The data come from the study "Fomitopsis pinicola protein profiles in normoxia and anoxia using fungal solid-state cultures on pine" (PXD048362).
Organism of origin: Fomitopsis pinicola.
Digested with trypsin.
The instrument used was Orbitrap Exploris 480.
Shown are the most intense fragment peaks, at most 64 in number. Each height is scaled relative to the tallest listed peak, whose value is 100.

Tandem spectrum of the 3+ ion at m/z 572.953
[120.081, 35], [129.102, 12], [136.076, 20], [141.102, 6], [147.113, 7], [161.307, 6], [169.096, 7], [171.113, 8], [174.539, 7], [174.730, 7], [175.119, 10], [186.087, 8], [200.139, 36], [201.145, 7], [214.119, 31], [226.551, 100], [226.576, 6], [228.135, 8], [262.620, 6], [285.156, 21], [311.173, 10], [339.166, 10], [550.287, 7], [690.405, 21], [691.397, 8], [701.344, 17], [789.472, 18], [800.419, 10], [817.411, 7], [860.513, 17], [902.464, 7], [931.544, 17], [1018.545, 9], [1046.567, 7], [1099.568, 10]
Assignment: NIFENPTTVQFNHR
Confidence in the match: 0.90
Close rivals: none in contention
Modified residues: none; Calculated monoisotopic mass: 1715.8380 Da; Cleavages seen: 5 of 13; Measured neutral mass: 1715.837 Da; Order not shown by the fragments: N1-I2, F3-N5, P6-T8, Q10-H13
Ions assigned:
mz,ion
120.08,imm. F
175.12,y1
200.14,a2
201.15,a2 isotope
228.14,b2
550.29,y9^2+
701.34,y5
800.42,y6
1099.57,y9
Likely co-fragmented peptide: VNAAVLSELTK [z=2] - y1 147.11, b2 214.12, b3 285.16, y6 690.41, y7 789.47, y8 860.51, y9 931.54